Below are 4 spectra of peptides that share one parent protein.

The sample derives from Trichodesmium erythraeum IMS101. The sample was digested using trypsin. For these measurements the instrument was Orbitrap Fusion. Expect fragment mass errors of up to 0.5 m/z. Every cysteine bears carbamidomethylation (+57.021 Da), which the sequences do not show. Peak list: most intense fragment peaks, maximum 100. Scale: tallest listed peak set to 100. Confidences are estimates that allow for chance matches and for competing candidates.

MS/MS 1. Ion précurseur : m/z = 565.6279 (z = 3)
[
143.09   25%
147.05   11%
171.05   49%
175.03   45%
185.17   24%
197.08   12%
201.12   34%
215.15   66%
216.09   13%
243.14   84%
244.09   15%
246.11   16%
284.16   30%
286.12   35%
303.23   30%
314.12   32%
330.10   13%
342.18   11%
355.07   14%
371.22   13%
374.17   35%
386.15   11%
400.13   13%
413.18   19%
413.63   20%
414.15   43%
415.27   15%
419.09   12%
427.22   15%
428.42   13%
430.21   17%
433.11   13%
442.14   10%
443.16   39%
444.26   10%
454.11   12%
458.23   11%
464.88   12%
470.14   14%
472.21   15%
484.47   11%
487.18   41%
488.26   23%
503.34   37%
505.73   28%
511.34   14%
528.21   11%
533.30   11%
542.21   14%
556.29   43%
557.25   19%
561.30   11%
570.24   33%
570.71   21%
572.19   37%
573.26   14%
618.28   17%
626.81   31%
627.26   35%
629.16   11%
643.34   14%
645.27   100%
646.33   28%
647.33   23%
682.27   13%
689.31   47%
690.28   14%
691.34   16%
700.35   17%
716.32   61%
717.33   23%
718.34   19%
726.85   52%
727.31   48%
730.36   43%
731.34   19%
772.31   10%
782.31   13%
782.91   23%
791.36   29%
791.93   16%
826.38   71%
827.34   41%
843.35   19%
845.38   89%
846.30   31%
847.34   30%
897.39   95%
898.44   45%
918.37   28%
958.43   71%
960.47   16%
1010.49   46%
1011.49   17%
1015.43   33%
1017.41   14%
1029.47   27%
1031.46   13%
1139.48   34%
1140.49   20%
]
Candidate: IEAEIEIAHADAEKR - 0.99
Matched peaks: 175.03 (y1), 303.23 (y2), 503.34 (y4), 618.28 (y5), 689.31 (y6), 826.38 (y7), 414.15 (y7^2), 897.39 (y8), 1010.49 (y9), 505.73 (y9^2), 1139.48 (y10), 570.24 (y10^2), 627.26 (y11^2), 691.34 (y12^2), 726.85 (y13^2), 791.36 (y14^2), 243.14 (b2), 314.12 (b3), 443.16 (b4), 556.29 (b5), 400.13 (b7^2), 215.15 (a2), 286.12 (a3), 528.21 (a5 or y14^3), 444.26 (b4 isotope), 557.25 (b5 isotope), 690.28 (y6 isotope), 827.34 (y7 isotope), 898.44 (y8 isotope), 1011.49 (y9 isotope), 1140.49 (y10 isotope)

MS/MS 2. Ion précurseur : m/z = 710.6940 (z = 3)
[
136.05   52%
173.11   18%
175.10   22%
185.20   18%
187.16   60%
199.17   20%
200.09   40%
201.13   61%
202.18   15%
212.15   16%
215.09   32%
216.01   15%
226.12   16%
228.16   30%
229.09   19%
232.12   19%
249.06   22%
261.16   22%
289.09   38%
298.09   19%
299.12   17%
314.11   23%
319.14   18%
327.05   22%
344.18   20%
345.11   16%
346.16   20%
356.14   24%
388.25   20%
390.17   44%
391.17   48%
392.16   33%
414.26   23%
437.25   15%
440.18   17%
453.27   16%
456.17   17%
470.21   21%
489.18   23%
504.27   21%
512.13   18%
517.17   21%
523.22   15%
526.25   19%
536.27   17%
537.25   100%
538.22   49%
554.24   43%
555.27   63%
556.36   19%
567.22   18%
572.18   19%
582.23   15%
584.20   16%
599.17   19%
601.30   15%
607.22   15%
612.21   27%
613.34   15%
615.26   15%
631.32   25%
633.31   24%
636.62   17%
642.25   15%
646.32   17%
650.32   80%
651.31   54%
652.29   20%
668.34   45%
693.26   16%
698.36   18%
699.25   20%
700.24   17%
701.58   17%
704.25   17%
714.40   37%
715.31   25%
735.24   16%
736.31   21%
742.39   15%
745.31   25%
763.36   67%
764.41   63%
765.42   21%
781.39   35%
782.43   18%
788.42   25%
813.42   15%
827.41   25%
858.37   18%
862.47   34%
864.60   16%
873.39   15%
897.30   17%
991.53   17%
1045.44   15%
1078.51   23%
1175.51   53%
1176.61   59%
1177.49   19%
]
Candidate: NLYYICQPSEVLIFAGSR - 0.99
Matched peaks: 175.10 (y1), 319.14 (y3), 390.17 (y4), 537.25 (y5), 650.32 (y6), 763.36 (y7), 862.47 (y8), 991.53 (y9), 1078.51 (y10), 1175.51 (y11), 228.16 (b2), 391.17 (b3), 554.24 (b4), 827.41 (b6), 633.31 (y6-17), 200.09 (a2), 526.25 (a4), 136.05 (imm Y)

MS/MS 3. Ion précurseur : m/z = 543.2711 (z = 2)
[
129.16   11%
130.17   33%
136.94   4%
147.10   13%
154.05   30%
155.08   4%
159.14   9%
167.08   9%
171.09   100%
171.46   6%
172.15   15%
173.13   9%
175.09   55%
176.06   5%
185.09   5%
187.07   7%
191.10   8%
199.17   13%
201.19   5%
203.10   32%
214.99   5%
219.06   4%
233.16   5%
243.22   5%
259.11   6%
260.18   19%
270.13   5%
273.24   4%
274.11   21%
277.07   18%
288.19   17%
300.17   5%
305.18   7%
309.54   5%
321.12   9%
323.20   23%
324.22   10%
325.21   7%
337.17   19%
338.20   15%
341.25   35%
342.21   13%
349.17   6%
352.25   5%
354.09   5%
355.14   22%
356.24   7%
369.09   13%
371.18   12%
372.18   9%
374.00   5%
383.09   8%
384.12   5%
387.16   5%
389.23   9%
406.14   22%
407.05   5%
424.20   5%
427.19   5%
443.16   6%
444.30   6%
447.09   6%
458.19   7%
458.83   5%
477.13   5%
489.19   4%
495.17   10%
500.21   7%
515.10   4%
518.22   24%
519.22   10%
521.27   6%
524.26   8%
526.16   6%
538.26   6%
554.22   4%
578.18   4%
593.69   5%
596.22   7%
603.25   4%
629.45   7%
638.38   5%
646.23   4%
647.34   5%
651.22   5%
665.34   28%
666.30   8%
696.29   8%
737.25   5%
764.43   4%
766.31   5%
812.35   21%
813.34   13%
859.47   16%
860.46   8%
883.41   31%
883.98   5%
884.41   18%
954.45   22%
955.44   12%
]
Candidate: MAAFFEELK - 0.99
Matched peaks: 147.10 (y1), 260.18 (y2), 389.23 (y3), 518.22 (y4), 665.34 (y5), 812.35 (y6), 883.41 (y7), 954.45 (y8), 203.10 (b2), 274.11 (b3), 129.16 (y1-18), 243.22 (y2-17), 371.18 (y3-18), 500.21 (y4-18), 647.34 (y5-18), 185.09 (b2-18), 175.09 (a2), 519.22 (y4 isotope), 666.30 (y5 isotope), 813.34 (y6 isotope), 955.44 (y8 isotope)

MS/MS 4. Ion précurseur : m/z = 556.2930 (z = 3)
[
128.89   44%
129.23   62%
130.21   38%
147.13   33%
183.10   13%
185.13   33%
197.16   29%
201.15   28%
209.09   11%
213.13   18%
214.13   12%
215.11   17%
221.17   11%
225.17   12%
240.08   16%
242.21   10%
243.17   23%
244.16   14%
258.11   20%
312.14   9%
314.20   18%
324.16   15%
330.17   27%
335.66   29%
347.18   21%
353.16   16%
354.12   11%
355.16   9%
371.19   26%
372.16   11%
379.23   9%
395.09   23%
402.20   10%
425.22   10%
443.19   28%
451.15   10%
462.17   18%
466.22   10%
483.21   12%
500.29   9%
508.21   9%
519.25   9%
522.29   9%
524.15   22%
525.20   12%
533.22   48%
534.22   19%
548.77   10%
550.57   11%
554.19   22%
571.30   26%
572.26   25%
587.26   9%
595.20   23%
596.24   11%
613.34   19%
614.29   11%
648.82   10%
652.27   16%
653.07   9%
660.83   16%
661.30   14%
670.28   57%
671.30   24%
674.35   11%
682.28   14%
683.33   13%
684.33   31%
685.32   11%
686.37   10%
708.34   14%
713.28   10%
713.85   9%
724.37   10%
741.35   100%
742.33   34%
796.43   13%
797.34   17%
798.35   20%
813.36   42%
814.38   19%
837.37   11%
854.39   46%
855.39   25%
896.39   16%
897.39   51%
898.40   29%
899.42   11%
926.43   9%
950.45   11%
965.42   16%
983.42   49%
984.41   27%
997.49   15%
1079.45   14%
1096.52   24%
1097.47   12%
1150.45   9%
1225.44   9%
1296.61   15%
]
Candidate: KIEAEIEIAHADAEK - 0.99
Matched peaks: 147.13 (y1), 347.18 (y3), 462.17 (y4), 533.22 (y5), 670.28 (y6), 335.66 (y6^2), 741.35 (y7), 854.39 (y8), 983.42 (y9), 1096.52 (y10), 548.77 (y10^2), 613.34 (y11^2), 1296.61 (y12), 648.82 (y12^2), 713.28 (y13^2), 242.21 (b2), 571.30 (b5), 684.33 (b6), 813.36 (b7), 926.43 (b8), 997.49 (b9), 660.83 (b12^2), 258.11 (y2-18), 330.17 (y3-17), 225.17 (b2-17), 353.16 (b3-18), 425.22 (b4-17), 371.19 (b3 or y7^2), 550.57 (parent-18^3), 534.22 (y5 isotope), 671.30 (y6 isotope), 685.32 (b6 isotope), 742.33 (y7 isotope), 814.38 (b7 isotope), 855.39 (y8 isotope), 984.41 (y9 isotope), 1097.47 (y10 isotope)

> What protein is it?
Band 7 protein (Tery_0313, Q119N5).

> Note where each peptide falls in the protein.
NLYYICQPSEVLIFAGSR (24-41), KIEAEIEIAHADAEK (233-247), IEAEIEIAHADAEKR (234-248), MAAFFEELK (385-393).

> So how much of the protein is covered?
43 of 423 residues (10%).